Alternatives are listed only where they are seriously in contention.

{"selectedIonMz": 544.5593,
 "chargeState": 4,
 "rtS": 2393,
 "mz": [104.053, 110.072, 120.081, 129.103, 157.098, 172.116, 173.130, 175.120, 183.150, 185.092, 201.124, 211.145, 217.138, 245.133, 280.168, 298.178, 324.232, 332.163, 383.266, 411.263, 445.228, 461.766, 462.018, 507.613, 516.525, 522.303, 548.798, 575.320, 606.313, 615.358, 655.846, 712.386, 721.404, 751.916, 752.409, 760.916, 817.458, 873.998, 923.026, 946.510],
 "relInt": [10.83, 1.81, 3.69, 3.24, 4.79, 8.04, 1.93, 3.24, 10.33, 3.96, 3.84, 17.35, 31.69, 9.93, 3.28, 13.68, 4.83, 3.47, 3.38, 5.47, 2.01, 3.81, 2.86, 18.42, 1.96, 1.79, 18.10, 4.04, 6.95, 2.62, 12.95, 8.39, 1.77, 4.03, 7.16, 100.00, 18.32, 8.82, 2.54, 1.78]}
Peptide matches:
  MLSPLLPLVDHLRDEGITR (0.99)
Share of listed intensity explained: 92%
Bonds covered: 11 of 18
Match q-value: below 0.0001
From protein: HAD-superfamily hydrolase, subfamily IIA (DVU_1941, Q72AQ1)
Taxon: Nitratidesulfovibrio vulgaris
Precursor neutral mass: 2174.208 Da
Residues the ladder does not order: M1-L2, H11-D14, E15-T18
Peak annotations:
| m/z | ion |
|---|---|
| 175.120 | y_1 |
| 575.320 | y_5 |
| 548.798 | y_9^2 |
| 606.313 | y_10^2 |
| 655.846 | y_11^2 |
| 712.386 | y_12^2 |
| 760.916 | y_13^2 |
| 507.613 | y_13^3 |
| 817.458 | y_14^2 |
| 873.998 | y_15^2 |
| 615.358 | y_16^3 |
| 461.766 | y_16^4 |
| 245.133 | b_2 |
| 332.163 | b_3 |
| 751.916 | y_13-H2O^2 |
| 752.409 | y_13-NH3^2 |
| 217.138 | a_2 |
| 157.098 | int(SP-CO) |
| 173.130 | int(LS-CO) |
| 183.150 | int(PL-CO) |
| 185.092 | int(SP) |
| 201.124 | int(LS) |
| 211.145 | int(PL) |
| 280.168 | int(LSP-H2O) |
| 298.178 | int(LSP) |
| 324.232 | int(PLL) |
| 411.263 | int(LSPL) |
| 104.053 | immonium M |
| 110.072 | immonium H |
| 462.018 | y_16^4 13C |

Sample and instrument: The study covers Nitratidesulfovibrio vulgaris str. Hildenborough and Methanococcus maripaludis S2. Recorded for this sample: material: whole cells; medium: CCMA medium, anaerobic, 37 °C; time: stationary phase. Enzyme used for proteolysis: trypsin. Acquisition: HCD on Orbitrap Exploris 480.